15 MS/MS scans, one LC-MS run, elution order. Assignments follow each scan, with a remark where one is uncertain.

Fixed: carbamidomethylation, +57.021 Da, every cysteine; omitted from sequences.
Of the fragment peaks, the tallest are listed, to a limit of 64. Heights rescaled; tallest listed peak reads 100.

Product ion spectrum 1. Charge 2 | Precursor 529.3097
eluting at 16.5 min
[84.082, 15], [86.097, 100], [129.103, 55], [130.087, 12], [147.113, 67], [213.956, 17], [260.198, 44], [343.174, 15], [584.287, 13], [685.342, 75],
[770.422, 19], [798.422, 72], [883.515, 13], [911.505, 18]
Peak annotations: 84.082 = immonium K-NH3; 86.097 = immonium L/I; 129.103 = y1-H2O; 130.087 = y1-NH3; 147.113 = y1; 260.198 = y2; 343.174 = b6^2; 584.287 = b5; 685.342 = b6; 770.422 = a7; 798.422 = b7; 883.515 = y8-H2O; 911.505 = b8
Interpretation: RNQANTILK
Estimated probability: 0.99
Mods: none
Elemental formula: C44H80N16O14
Order not shown by the fragments: R1-N5

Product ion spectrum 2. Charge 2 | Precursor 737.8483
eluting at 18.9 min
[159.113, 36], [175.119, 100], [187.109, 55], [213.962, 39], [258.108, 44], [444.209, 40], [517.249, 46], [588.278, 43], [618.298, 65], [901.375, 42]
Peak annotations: 159.113 = a2; 175.119 = y1; 187.109 = b2; 258.108 = int. EQ; 444.209 = b4; 618.298 = y5; 901.375 = y8-NH3
Interpretation: SVEQINADGDRDR
Estimated probability: 0.90
Mods: none
Elemental formula: C57H95N21O25
Order not shown by the fragments: S1-V2, E3-Q4, I5-D8, G9-D12

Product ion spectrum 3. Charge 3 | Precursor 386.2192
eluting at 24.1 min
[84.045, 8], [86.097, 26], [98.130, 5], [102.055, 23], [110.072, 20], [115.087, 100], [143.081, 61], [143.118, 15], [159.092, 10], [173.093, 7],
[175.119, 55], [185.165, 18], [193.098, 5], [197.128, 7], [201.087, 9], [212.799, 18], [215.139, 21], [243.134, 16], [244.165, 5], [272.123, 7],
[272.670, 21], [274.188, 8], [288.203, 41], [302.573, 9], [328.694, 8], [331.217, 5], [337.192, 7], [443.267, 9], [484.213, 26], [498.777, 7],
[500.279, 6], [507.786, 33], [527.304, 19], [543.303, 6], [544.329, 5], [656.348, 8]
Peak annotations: 84.045 = immonium E-H2O; 86.097 = immonium L/I; 102.055 = immonium E; 115.087 = a2; 143.081 = b2; 173.093 = int. AE-CO; 175.119 = y1; 201.087 = int. AE; 215.139 = int. EL-CO; 243.134 = int. EL; 272.123 = b3; 272.670 = y5^2; 331.217 = y2; 337.192 = y6^2; 443.267 = y8^2; 498.777 = y9-H2O^2; 507.786 = y9^2; 527.304 = y5-NH3; 543.303 = y10^2; 544.329 = y5; 656.348 = y6-NH3
Interpretation: AAELVEGGVRR
Estimated probability: 0.99
Mods: none
Elemental formula: C48H85N17O16
Order not shown by the fragments: L4-V5, G7-V9

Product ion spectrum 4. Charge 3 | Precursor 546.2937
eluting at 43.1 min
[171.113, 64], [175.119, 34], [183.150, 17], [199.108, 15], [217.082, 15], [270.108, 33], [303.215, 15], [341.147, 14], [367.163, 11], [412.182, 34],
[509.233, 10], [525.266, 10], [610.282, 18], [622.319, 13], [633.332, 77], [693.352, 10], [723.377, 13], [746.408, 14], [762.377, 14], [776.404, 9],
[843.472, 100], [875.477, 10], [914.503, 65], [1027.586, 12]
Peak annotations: 171.113 = a2; 175.119 = y1; 199.108 = b2; 270.108 = int. PGD; 303.215 = y2; 341.147 = int. PGDA; 367.163 = int. PPGD; 412.182 = int. PGDAA; 509.233 = int. PPGDAA; 525.266 = int. PGDAAI; 610.282 = b7; 633.332 = y6; 723.377 = b8; 746.408 = y7; 776.404 = b9-H2O; 843.472 = y8; 914.503 = y9; 1027.586 = y10
Interpretation: TPPGDAAIAPLSGGEKR
Estimated probability: 0.99
Mods: none
Elemental formula: C70H117N21O24
Order not shown by the fragments: T1-P2, P3-A7, S12-E15

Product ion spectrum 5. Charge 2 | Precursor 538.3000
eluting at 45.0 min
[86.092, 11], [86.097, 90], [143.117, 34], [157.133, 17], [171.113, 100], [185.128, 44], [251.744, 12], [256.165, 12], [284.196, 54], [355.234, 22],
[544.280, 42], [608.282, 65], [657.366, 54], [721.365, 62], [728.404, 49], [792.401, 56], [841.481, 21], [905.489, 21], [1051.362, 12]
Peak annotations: 86.097 = immonium L/I; 143.117 = a2; 157.133 = int. AL-CO; 171.113 = b2; 185.128 = int. AL; 256.165 = int. ALA; 284.196 = b3; 355.234 = b4; 544.280 = y6-CH4SO; 608.282 = y6; 657.366 = y7-CH4SO; 721.365 = y7; 728.404 = y8-CH4SO; 792.401 = y8; 905.489 = y9
Interpretation: VALAIAM[Oxidation]SGAR
Estimated probability: 0.90
Mods: oxidation on M7
Elemental formula: C45H82N14O14S
Order not shown by the fragments: V1-A2, A6-R11

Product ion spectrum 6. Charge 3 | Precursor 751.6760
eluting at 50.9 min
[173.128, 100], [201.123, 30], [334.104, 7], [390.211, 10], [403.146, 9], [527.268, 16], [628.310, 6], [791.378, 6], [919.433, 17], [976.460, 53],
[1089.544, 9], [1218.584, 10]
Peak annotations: 173.128 = a2; 201.123 = b2; 334.104 = int. GM[Oxidation]E; 390.211 = y3; 403.146 = int. TGED; 527.268 = y4; 628.310 = y5; 791.378 = y6; 919.433 = y8; 976.460 = y9; 1089.544 = y10; 1218.584 = y11
Interpretation: TVTGEDVGM[Oxidation]EELGGAYTHNTR
Estimated probability: 0.90
Mods: oxidation on M9
Elemental formula: C92H145N27O37S
Order not shown by the fragments: T1-V2, T3-E10, G14-A15, N19-R21

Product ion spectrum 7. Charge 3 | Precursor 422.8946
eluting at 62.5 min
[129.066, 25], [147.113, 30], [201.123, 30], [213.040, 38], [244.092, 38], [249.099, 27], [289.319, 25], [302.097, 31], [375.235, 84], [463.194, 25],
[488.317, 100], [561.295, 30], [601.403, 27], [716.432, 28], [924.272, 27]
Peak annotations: 201.123 = int. LS; 375.235 = y3; 488.317 = y4; 601.403 = y5; 716.432 = y6
Interpretation: [Gln->pyro-Glu]-QAAPEADILSIR
Estimated probability: 0.90
Mods: cyclisation to pyroglutamate on the N-terminus
Elemental formula: C55H91N15O19
Order not shown by the fragments: Q1-A6, S10-R12

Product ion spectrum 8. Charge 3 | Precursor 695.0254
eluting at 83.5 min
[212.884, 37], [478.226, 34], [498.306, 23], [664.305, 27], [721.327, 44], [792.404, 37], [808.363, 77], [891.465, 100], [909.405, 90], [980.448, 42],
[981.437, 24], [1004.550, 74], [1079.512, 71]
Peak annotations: 478.226 = y4; 664.305 = y5; 721.327 = y6; 792.404 = b8; 808.363 = y7; 891.465 = b9; 909.405 = y8; 980.448 = y9; 1004.550 = b10; 1079.512 = y10
Interpretation: AAVEHGINVLVATSGWSSER
Estimated probability: 0.90
Mods: none
Elemental formula: C90H143N27O30
Order not shown by the fragments: A1-N8, S17-R20

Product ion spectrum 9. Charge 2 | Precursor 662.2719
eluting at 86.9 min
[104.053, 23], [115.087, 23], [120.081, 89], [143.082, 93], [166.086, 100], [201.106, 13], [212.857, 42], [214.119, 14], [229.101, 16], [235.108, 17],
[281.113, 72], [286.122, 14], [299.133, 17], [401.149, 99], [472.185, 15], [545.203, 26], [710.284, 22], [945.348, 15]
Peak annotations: 104.053 = immonium M; 115.087 = a2; 120.081 = immonium F; 143.082 = b2; 166.086 = y1; 201.106 = int. PM-CO; 214.119 = b3; 229.101 = int. PM; 281.113 = y2; 286.122 = int. PMG; 299.133 = int. PSGG; 401.149 = int. PMGD; 545.203 = int. PSGGMD; 710.284 = y7
Interpretation: AAAPMGDPSGGMDF
Estimated probability: 0.90
Mods: none
Elemental formula: C55H82N14O20S2
Order not shown by the fragments: P4-D7, P8-M12

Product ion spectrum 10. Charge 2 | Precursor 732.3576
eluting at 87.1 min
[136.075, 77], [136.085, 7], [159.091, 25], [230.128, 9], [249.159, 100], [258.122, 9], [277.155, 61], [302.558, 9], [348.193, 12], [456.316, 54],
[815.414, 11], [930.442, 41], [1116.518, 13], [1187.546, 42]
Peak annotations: 136.075 = immonium Y; 159.091 = immonium W; 230.128 = int. AW-CO; 249.159 = a2; 258.122 = int. AW; 277.155 = b2; 348.193 = b3; 456.316 = y4; 815.414 = y7; 930.442 = y8; 1116.518 = y9; 1187.546 = y10
Interpretation: LYAWDDEDPVLK
Estimated probability: 0.90
Mods: none
Elemental formula: C68H98N14O22
Order not shown by the fragments: L1-Y2, D6-D8, P9-K12

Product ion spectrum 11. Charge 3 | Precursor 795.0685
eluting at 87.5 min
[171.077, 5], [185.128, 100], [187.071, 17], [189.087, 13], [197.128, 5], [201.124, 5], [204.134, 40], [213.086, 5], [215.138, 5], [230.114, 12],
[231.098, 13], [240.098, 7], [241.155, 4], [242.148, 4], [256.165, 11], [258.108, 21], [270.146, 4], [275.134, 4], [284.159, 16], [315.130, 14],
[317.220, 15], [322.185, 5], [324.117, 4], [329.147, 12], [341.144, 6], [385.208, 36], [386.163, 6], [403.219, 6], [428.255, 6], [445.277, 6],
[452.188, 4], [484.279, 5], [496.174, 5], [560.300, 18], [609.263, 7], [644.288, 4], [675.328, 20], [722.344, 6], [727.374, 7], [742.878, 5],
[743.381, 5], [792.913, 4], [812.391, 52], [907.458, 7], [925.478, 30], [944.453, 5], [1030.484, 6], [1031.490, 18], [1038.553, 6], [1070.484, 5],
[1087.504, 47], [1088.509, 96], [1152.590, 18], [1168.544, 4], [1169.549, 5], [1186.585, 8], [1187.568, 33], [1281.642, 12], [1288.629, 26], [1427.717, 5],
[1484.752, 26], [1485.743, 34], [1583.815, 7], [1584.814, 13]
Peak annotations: 185.128 = b2; 204.134 = y2; 240.098 = int. AGE-H2O; 242.148 = int. LAG; 256.165 = b3; 258.108 = int. AGE; 315.130 = int. GEQ; 317.220 = y3; 386.163 = int. AGEQ; 428.255 = y4-NH3; 445.277 = y4; 560.300 = y5; 675.328 = y6; 742.878 = y13^2; 743.381 = y13^2 13C; 812.391 = y7; 907.458 = y16^2; 925.478 = y8; 1038.553 = y9; 1152.590 = y10; 1427.717 = y12; 1484.752 = y13; 1485.743 = y13 13C; 1583.815 = y14
Interpretation: ALAGEQTEVGFQNLIHDDQIGK
Estimated probability: 0.99
Mods: none
Elemental formula: C103H163N29O36
Order not shown by the fragments: A1-L2, G4-Q6, T7-E8, F11-Q12, G21-K22
Probable second peptide in the scan: STLTVGSTDYEIFR, charge 2, m/z 794.90; its peaks: 189.087 = b2; 322.185 = y2; 403.219 = b4; 727.374 = y5; 1030.484 = y8; 1087.504 = y9

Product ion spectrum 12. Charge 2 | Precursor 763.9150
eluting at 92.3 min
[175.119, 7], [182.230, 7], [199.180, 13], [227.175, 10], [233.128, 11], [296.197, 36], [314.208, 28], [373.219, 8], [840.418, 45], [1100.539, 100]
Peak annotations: 175.119 = y1; 199.180 = a2; 227.175 = b2; 296.197 = b3-H2O; 314.208 = b3; 840.418 = y8; 1100.539 = y10
Interpretation: LLSLPYPGGPEIDR
Estimated probability: 0.90
Mods: none
Elemental formula: C70H111N17O21
Order not shown by the fragments: P5-Y6, P7-D13

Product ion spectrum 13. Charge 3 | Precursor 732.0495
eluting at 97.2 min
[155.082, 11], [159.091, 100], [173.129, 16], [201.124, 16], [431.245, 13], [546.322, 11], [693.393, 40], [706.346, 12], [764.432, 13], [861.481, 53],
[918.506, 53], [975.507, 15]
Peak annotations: 155.082 = int. GP; 159.091 = immonium W; 201.124 = y4-NH3^2; 431.245 = y8^2; 546.322 = y5; 693.393 = y6; 764.432 = y7; 861.481 = y8; 918.506 = y9; 975.507 = b9
Interpretation: GDWPLHLGVTEAGPAFQGTIK
Estimated probability: 0.90
Mods: none
Elemental formula: C101H152N26O29
Order not shown by the fragments: G1-V9, T10-A12, Q17-K21

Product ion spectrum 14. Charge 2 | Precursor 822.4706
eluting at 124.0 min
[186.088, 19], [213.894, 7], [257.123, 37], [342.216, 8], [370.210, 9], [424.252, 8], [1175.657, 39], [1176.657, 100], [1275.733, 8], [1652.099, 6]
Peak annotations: 186.088 = b2; 257.123 = b3; 342.216 = a4; 370.210 = b4; 1175.657 = y10
Interpretation: GQALVPTWLAFSVVR
Estimated probability: 0.90
Mods: none
Elemental formula: C78H122N20O19
Order not shown by the fragments: G1-Q2, P6-R15

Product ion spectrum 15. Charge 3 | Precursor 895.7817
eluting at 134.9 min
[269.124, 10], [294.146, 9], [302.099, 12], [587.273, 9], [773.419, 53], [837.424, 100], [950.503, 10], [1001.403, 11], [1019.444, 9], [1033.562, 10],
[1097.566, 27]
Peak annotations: 294.146 = y2; 302.099 = int. DDA; 587.273 = b6; 773.419 = y7-CH4SO; 837.424 = y7; 950.503 = y8; 1019.444 = b10; 1097.566 = y9
Interpretation: ALDDATAETMLAQGTVFIPTLTMM[Oxidation]K
Estimated probability: 0.55
Other possibilities: ALDDATAETMLAQGTVFIPTLTM[Oxidation]MK, 0.35
Positional isomers that this scan does not fully resolve.

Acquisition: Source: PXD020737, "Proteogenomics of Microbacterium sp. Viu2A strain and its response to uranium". The sample was taken from Microbacterium sp. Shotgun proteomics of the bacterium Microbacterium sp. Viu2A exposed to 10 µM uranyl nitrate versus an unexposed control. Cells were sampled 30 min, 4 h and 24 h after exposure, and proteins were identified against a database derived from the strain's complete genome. Digestion: trypsin. MS instrument: Q Exactive HF.